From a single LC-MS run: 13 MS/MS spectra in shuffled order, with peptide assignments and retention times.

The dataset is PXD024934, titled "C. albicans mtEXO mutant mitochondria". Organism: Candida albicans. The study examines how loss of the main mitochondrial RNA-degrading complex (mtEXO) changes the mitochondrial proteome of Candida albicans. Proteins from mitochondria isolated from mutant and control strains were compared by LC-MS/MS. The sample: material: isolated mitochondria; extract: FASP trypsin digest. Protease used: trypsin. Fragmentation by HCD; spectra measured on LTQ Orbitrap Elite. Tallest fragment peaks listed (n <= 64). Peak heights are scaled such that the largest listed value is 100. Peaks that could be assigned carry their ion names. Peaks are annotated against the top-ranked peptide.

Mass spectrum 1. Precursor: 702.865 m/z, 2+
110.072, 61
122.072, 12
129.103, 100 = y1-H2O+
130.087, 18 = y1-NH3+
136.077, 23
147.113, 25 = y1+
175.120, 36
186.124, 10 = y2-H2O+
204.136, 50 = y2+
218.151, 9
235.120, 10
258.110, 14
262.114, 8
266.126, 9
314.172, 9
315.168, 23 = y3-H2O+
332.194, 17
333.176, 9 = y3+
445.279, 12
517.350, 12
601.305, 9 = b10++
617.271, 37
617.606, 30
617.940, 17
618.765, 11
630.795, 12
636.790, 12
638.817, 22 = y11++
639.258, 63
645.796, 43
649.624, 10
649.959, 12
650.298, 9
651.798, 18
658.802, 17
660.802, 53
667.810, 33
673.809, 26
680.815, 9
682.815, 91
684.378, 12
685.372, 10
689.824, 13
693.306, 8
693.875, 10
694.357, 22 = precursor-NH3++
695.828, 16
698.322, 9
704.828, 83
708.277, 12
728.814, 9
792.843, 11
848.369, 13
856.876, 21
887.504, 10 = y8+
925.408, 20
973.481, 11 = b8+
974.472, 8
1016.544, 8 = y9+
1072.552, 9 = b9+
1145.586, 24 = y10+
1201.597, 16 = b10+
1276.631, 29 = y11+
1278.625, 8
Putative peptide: KMEEIRGEVEGK
Confidence: secure, 99%
Retention time: 30.5 min

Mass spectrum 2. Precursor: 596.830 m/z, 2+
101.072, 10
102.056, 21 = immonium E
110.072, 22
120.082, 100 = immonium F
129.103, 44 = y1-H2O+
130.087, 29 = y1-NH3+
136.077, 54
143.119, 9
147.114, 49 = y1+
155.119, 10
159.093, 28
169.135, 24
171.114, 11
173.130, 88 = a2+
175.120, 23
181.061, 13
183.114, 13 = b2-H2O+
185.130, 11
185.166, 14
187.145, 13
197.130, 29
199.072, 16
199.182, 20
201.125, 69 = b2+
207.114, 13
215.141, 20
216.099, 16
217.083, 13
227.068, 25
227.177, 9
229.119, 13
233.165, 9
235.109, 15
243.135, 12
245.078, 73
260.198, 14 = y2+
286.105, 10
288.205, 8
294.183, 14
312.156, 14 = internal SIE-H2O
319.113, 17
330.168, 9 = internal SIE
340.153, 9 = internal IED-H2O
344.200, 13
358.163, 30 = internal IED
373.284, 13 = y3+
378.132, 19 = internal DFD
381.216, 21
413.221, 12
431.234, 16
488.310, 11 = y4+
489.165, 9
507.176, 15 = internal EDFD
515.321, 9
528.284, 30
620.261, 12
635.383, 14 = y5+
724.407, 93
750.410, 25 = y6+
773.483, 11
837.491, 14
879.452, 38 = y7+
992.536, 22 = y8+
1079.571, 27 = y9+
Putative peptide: LSIEDFDLLK
Confidence: secure, 99%
Retention time: 139.7 min

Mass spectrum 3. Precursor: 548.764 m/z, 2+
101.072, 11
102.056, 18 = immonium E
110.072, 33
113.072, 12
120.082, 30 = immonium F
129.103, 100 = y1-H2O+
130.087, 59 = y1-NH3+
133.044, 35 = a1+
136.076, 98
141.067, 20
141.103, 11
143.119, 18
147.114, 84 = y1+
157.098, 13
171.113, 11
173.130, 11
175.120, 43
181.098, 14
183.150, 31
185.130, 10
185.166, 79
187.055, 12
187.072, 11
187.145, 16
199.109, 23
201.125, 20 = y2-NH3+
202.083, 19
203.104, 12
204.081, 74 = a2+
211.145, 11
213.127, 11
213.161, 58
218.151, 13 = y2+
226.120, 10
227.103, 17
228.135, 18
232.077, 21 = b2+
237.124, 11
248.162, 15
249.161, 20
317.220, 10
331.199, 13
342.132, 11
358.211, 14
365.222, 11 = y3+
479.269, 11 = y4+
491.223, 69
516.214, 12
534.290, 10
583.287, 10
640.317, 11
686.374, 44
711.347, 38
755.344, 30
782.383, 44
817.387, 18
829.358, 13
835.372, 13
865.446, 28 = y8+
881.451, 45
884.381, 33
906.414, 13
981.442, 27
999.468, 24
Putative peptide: C(cam)ASGEINFAK
Confidence: probable, 90%
Likely co-fragmented peptide: VIVAGASAYSR, 2+, precursor 547.31. Ions: y1+ 175.12, b2+ 213.16, y5+ 583.29, y7+ 711.35, y8+ 782.38, y9+ 881.45
Retention time: 44.4 min

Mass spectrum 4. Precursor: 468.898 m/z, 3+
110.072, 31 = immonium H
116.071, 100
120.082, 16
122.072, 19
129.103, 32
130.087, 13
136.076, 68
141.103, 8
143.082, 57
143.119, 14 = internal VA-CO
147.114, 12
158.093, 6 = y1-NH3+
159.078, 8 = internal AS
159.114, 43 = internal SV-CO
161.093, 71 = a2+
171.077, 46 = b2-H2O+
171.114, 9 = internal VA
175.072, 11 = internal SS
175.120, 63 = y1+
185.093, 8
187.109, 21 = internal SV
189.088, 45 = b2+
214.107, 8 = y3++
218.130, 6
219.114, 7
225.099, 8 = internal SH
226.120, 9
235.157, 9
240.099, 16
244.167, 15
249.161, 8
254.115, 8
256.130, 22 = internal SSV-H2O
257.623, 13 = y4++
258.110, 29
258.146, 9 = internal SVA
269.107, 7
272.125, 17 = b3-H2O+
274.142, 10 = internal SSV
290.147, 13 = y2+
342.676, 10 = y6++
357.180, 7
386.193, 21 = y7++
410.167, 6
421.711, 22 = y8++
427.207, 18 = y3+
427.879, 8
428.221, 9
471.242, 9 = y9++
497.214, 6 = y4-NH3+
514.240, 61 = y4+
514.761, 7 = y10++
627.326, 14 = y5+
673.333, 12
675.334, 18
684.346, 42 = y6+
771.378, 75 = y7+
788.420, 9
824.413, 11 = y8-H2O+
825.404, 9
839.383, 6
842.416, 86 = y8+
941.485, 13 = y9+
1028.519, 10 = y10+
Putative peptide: STTSSVASGLSHDR
Confidence: secure, 99%
Retention time: 33.3 min

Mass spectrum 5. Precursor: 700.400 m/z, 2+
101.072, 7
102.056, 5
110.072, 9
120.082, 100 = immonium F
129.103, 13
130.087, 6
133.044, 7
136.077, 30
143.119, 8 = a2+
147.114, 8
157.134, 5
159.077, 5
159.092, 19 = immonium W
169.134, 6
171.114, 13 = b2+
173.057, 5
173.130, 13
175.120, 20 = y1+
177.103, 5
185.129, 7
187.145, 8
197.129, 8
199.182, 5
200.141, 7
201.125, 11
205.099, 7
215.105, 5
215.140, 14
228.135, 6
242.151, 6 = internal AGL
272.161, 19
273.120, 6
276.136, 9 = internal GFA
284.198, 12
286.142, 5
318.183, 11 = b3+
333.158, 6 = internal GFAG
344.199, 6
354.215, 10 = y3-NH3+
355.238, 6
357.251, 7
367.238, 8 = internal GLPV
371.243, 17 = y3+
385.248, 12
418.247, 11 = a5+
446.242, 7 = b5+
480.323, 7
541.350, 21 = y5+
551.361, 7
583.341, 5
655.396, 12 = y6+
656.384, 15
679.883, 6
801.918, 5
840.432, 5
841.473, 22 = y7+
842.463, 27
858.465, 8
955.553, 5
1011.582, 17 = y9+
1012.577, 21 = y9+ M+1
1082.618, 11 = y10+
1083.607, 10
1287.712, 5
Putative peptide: IGFAGLWNGLPVR
Confidence: secure, 99%
Retention time: 141.0 min

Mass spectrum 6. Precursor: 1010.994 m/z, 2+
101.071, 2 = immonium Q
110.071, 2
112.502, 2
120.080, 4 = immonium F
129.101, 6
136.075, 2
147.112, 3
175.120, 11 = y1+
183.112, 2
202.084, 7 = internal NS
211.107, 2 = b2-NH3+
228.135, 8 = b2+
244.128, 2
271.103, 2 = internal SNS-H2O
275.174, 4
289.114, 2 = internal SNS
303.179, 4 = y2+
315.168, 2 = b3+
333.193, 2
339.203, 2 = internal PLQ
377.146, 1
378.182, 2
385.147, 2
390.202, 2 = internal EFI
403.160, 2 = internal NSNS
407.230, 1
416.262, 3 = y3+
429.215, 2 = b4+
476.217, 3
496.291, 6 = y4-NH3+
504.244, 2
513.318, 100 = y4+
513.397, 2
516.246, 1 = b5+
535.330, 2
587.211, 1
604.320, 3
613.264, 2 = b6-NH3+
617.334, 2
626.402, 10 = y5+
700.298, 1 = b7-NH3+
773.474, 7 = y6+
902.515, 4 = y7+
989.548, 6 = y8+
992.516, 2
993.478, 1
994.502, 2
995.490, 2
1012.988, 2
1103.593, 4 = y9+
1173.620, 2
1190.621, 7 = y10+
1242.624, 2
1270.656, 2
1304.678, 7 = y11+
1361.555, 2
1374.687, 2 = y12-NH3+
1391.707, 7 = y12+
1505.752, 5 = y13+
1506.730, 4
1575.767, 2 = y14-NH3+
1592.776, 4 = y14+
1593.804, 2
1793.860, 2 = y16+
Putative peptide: INSNSNSNSNSEFIPLQR
Confidence: secure, 99%
Retention time: 71.6 min

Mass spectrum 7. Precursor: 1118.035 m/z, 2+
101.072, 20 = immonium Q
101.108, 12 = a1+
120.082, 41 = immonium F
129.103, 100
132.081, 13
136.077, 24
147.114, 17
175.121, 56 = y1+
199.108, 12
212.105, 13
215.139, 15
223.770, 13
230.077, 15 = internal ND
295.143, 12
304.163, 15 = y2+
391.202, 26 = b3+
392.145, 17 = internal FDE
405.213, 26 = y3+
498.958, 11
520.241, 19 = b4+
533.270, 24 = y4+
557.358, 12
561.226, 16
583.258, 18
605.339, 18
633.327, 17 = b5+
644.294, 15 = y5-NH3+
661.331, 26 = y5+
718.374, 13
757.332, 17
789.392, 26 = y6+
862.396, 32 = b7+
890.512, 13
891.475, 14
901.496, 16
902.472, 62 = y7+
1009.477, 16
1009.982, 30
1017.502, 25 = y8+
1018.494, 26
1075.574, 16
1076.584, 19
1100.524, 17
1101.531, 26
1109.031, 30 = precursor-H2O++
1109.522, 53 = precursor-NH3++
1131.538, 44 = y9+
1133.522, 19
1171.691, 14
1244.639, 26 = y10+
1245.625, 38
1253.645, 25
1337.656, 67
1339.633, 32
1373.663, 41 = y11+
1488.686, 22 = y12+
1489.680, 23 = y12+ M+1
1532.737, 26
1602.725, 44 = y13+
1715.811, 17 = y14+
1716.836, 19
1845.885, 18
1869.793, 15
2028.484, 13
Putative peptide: KFDELNDELNDLQQQTER
Confidence: secure, 99%
Retention time: 101.1 min

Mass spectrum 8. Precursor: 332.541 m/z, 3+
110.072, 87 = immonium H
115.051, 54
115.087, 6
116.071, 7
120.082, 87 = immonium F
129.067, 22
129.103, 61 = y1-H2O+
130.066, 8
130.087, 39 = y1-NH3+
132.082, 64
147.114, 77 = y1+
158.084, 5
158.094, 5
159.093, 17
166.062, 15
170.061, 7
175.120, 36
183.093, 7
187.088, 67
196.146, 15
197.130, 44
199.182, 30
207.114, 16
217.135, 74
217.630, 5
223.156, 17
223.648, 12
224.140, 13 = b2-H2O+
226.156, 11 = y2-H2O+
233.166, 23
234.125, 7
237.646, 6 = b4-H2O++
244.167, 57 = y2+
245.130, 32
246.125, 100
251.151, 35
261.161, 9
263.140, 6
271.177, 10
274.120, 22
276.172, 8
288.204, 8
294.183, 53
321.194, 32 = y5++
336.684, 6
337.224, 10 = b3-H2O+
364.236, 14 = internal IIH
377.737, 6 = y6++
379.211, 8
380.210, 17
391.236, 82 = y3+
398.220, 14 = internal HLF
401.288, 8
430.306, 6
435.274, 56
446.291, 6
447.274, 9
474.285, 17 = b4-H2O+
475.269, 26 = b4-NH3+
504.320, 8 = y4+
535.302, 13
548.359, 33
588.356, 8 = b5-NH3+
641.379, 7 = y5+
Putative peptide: QIIHLFPK
Confidence: secure, 99%
Retention time: 67.8 min

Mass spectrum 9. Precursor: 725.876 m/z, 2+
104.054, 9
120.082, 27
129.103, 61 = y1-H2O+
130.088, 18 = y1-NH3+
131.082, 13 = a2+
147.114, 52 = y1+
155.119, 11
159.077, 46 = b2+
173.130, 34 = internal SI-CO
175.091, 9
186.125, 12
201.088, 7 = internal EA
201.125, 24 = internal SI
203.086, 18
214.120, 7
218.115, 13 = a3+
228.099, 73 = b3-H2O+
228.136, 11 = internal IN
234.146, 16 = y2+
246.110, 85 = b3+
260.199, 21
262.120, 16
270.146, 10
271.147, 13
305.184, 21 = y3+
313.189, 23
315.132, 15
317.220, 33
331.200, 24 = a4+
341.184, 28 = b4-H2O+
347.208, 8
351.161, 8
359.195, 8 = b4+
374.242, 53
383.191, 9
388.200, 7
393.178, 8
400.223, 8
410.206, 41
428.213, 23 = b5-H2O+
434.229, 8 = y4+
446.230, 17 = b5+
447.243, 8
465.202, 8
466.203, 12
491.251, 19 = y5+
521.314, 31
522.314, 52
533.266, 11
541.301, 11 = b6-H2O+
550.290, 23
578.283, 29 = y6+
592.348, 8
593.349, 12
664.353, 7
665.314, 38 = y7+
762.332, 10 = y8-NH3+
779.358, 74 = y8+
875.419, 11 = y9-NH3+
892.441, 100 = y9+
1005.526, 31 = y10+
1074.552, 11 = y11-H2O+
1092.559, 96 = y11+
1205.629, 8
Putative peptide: TGSISIINSSGEASK
Confidence: secure, 99%
Retention time: 54.8 min

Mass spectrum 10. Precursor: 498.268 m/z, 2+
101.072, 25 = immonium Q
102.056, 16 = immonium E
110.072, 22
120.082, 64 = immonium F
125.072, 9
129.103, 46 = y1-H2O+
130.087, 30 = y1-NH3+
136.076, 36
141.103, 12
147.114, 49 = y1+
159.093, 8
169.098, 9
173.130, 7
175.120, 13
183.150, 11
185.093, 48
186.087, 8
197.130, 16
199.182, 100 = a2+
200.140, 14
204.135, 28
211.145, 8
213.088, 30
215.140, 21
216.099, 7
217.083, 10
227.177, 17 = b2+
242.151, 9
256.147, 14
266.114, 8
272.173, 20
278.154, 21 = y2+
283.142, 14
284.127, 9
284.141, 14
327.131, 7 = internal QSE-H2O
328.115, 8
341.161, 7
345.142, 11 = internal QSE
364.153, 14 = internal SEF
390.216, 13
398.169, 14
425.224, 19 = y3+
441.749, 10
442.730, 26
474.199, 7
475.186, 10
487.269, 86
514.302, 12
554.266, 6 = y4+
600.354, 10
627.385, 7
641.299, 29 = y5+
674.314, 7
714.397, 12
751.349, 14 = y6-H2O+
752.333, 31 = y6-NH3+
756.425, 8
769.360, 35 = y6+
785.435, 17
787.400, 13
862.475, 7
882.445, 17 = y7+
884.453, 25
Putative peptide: LLQSEFMK
Confidence: secure, 99%
Likely co-fragmented peptide: DPANIPWGK, 2+, precursor 499.26. Ions: y2+ 204.14, b2+ 213.09, b3+ 284.13, y3+ 390.22, b4+ 398.17, y4+ 487.27, y5+ 600.35, y6+ 714.40, y7+ 785.44
Retention time: 67.0 min

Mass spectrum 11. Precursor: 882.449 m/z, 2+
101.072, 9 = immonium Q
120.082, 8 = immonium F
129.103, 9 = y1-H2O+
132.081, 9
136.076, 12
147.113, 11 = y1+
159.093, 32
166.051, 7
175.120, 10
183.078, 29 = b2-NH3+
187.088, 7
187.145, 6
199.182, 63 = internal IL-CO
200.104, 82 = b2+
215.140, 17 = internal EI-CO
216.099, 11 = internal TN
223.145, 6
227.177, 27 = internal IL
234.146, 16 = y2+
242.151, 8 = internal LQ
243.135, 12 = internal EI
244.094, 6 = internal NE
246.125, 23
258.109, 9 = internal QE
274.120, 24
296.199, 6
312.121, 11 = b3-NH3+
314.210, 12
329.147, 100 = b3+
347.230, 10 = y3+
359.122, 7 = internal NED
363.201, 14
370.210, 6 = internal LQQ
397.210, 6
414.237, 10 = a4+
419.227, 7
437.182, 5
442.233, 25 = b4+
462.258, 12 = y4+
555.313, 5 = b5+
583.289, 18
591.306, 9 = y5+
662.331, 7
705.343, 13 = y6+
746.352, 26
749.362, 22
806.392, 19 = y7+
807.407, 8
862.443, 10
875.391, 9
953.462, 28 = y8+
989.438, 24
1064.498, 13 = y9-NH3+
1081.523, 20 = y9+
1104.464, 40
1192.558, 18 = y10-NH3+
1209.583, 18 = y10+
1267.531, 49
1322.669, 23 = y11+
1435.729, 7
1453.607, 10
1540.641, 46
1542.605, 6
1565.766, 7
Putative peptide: AQEILQQFTNEDLSK
Confidence: secure, 99%
Retention time: 98.0 min

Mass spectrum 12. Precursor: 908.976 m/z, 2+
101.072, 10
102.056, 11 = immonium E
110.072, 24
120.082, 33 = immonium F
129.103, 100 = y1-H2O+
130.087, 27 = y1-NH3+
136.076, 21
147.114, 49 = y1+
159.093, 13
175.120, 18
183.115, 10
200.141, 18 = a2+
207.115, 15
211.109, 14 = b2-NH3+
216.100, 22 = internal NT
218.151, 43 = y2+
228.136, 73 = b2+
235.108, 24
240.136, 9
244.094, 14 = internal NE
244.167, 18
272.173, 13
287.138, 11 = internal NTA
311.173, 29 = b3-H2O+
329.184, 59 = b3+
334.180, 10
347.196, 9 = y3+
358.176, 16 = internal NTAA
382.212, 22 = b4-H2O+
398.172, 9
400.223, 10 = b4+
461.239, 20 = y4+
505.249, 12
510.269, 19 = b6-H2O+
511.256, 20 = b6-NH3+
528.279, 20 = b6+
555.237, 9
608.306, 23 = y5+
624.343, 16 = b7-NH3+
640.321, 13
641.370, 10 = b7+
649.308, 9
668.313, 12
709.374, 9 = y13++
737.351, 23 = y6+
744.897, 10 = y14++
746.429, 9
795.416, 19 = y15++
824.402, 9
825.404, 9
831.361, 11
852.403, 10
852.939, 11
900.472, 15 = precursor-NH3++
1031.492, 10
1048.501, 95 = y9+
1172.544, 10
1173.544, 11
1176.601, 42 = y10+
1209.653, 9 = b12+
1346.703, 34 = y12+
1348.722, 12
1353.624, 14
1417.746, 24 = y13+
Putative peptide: LNTAAGIKPVDEFNEAK
Confidence: probable, 90%
Retention time: 67.5 min

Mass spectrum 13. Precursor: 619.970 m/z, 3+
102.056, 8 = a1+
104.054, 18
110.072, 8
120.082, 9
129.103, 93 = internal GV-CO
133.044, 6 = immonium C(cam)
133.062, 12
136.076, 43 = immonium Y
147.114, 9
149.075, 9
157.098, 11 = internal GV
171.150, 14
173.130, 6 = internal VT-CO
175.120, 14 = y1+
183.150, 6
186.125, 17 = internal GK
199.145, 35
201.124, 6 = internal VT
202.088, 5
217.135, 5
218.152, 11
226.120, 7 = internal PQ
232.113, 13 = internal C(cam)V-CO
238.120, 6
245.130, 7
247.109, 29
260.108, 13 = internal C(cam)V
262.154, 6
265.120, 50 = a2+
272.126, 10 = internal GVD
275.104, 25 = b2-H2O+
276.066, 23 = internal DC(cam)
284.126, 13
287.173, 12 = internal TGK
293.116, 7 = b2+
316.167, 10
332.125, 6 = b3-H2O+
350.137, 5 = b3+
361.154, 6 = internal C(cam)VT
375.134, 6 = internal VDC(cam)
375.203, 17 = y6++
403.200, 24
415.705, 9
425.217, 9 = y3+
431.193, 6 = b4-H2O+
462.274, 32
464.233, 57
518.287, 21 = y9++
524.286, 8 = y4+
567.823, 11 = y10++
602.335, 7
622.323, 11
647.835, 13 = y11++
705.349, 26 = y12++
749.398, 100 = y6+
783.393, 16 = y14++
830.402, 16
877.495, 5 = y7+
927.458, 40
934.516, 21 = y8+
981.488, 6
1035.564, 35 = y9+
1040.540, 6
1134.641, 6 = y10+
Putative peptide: EYGVDC(cam)VTGKPQVSYR
Confidence: secure, 99%
Retention time: 61.9 min